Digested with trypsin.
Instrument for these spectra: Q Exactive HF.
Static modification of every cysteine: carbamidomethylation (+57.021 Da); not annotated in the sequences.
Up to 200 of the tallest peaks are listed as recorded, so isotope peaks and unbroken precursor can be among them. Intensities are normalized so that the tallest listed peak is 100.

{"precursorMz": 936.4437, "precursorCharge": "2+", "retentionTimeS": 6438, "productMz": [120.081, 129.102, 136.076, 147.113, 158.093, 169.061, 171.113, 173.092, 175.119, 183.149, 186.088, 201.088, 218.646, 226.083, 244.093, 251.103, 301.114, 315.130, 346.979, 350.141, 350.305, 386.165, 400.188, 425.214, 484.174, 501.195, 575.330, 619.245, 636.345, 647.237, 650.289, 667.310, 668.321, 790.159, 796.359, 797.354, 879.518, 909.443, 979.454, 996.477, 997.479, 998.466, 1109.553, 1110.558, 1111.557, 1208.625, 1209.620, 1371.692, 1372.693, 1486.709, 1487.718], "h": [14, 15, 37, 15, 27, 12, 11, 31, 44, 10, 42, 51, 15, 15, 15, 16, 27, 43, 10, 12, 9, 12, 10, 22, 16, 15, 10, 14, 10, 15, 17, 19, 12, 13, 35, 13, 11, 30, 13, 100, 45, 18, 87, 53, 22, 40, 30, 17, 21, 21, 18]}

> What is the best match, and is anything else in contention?
AENADYVLSIENQYSR
Estimated confidence: 99%

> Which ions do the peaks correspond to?
136.076 imm(Y) | 158.093 y1-17 | 173.092 a2 | 175.119 y1 | 186.088 internal-NA | 201.088 b2 | 226.083 internal-EN-18 | 244.093 internal-EN | 251.103 internal-YS | 301.114 internal-NAD | 315.130 b3 | 386.165 b4 | 425.214 y3 | 501.195 b5 | 647.237 b6-17 | 650.289 y5-17 | 667.310 y5 | 796.359 y6 | 909.443 y7 | 979.454 y8-17 | 996.477 y8 | 997.479 y8 isotope | 1109.553 y9 | 1110.558 y9 isotope | 1111.557 y9 2nd isotope | 1208.625 y10 | 1209.620 y10 isotope | 1371.692 y11 | 1372.693 y11 isotope | 1486.709 y12 | 1487.718 y12 isotope

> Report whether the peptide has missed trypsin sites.
None were missed.